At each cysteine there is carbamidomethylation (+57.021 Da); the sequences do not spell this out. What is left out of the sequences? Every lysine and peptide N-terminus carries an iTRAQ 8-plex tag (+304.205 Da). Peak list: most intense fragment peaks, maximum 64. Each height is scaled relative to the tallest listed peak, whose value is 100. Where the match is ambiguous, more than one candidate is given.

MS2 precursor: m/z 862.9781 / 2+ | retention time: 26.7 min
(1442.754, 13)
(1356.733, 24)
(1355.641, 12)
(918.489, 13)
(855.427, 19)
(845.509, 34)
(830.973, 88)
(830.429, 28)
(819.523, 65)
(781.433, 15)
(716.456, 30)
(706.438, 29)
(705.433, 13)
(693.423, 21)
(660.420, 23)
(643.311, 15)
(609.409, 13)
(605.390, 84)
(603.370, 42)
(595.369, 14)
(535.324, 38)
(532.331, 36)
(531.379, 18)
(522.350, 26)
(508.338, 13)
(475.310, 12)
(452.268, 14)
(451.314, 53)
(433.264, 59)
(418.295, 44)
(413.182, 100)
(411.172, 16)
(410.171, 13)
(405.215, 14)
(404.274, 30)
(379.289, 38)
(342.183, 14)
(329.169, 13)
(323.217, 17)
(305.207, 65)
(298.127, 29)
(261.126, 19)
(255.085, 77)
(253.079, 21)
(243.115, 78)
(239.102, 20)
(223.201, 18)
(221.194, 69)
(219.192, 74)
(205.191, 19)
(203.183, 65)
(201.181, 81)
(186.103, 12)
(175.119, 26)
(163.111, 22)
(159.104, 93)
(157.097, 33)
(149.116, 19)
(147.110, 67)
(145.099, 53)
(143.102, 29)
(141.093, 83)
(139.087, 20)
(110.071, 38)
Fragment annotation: y1 +K 451.314 | y2 +G 508.338 | y3 +S 595.369 | y5 +GE 781.433 | y6 +H 918.489 | b1 +L 418.295 | b2 +L 531.379 | b3 +E 660.420 | precursor-CH4SO^2+ 830.973 | H immonium 110.071
Proposed peptide: LLEM[Oxidation]HGESGK, probable
PTMs: oxidation on M4
Elemental formula: C60[13C]14H125N19[15N]2O23S
Theoretical neutral mass: 1723.9388 Da
Intensity explained: 14%
Bonds covered: 8 of 9
Protein: Small ribosomal subunit protein eS1 (C7M84_002597, A0A3R7MJX1)
Residues: 231-240
Organism: Penaeus vannamei
Order taken from the database: G6-E7

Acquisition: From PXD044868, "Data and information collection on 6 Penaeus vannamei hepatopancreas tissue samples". Species sampled: Penaeus vannamei. Recorded for this sample: material: hepatopancreas; treatment: white spot syndrome virus infection; time: 12 h post infection. Peptides were produced with trypsin as the protease. Acquisition was done on Q Exactive HF.